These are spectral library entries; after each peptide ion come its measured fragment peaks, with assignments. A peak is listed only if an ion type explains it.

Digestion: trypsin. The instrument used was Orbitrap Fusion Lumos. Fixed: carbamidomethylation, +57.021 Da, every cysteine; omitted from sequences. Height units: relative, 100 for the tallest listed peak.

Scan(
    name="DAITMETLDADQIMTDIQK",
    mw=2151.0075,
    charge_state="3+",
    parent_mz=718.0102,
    x=[159.076, 187.071, 187.144, 205.100, 215.139, 233.095, 244.092, 258.145, 261.091, 272.162, 275.171, 300.155, 330.167, 348.122, 362.136, 383.192, 388.254, 401.204, 461.205, 503.284, 604.328, 735.367, 744.323, 848.452, 959.478, 1091.529, 1162.575, 1277.611],
    intensity=[14, 23, 14, 12, 16, 28, 9, 20, 11, 10, 13, 16, 11, 22, 13, 26, 17, 17, 10, 16, 42, 100, 12, 36, 10, 11, 12, 8],
    label=["a2", "b2", "IT-28 internal", "TM-28 internal", "IT internal", "TM internal", "DQ internal", "y2-17", "ME internal", "a3", "y2", "b3", "TLD internal", "MTD internal", "TME internal", "b4-18", "y3", "b4", "IMTD internal", "y4", "y5", "y6", "b7-18", "y7", "y8-17", "y9", "y10", "y11"]
)
Confidence in the match: secure

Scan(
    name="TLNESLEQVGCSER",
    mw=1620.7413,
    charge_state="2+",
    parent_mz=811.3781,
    x=[175.119, 187.144, 215.139, 216.098, 226.083, 228.135, 244.093, 313.114, 329.183, 331.125, 391.195, 458.225, 527.248, 551.228, 591.224, 608.245, 707.315, 818.349, 835.372, 946.406, 947.394, 964.415, 1077.501, 1164.526, 1275.563, 1293.575, 1389.595, 1390.598, 1407.624],
    intensity=[21, 70, 25, 9, 14, 6, 26, 15, 12, 11, 9, 9, 5, 11, 6, 83, 55, 14, 59, 11, 7, 100, 61, 100, 11, 39, 8, 16, 47],
    label=["y1", "a2", "b2", "NE-28 internal", "NE-18 internal", "LN internal", "NE internal", "NES-18 internal", "b3", "NES internal", "y3", "b4", "b5-18", "y4", "y5-17", "y5", "y6", "y7-17", "y7", "y8-18", "y8-17", "y8", "y9", "y10", "y11-18", "y11", "y12-18", "y12-17", "y12"]
)
Confidence in the match: secure